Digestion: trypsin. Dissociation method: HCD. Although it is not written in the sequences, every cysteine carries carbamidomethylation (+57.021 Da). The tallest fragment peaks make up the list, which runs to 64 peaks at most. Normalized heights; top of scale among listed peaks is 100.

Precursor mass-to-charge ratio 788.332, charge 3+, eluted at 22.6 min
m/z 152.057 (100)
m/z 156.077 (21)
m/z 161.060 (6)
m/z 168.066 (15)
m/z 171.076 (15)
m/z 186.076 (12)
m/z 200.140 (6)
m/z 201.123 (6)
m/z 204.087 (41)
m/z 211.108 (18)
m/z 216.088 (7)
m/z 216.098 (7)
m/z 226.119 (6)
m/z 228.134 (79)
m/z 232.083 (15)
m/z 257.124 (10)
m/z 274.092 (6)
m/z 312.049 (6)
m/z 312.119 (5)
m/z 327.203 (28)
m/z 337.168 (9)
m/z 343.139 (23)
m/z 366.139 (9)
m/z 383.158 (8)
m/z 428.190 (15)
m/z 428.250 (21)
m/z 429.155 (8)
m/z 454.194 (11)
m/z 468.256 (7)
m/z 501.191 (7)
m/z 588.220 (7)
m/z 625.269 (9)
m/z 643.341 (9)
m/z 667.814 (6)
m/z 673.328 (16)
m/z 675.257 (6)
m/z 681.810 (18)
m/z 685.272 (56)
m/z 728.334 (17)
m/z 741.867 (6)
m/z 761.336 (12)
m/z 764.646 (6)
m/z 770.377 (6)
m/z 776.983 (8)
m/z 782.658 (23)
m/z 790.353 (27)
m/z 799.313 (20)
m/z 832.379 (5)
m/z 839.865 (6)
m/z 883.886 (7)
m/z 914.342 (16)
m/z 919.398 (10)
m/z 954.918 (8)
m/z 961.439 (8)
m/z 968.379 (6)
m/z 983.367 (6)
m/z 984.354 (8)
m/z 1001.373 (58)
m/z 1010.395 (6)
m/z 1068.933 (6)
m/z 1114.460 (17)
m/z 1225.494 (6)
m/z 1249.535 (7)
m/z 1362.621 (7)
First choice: VQVTSQNM(+15.99)GCQISDNPCGNTH
Chance of being right: 0.99
Elemental formula: C91H147N31O37S3 | Backbone bonds with an ion: 14 of 20 | Order not fixed by the main ion series: V1-Q2, S5-Q6, N7-G9, C10-Q11, G18-N19
Peak identities:
156.077	y1
200.140	a2
201.123	internal VT
211.108	b2-NH3
216.098	internal SQ
228.134	b2
257.124	y2
327.203	b3
343.139	y6++
428.190	y4
428.250	b4
429.155	internal NPCG
501.191	y9++
588.220	y5
643.341	b6
685.272	y6
782.658	p-NH3+++
799.313	y7
914.342	y8
961.439	b9
968.379	y17++
983.367	y9-H2O
984.354	y9-NH3
1001.373	y9
1114.460	y10
1225.494	y11-NH3
1249.535	b11
1362.621	b12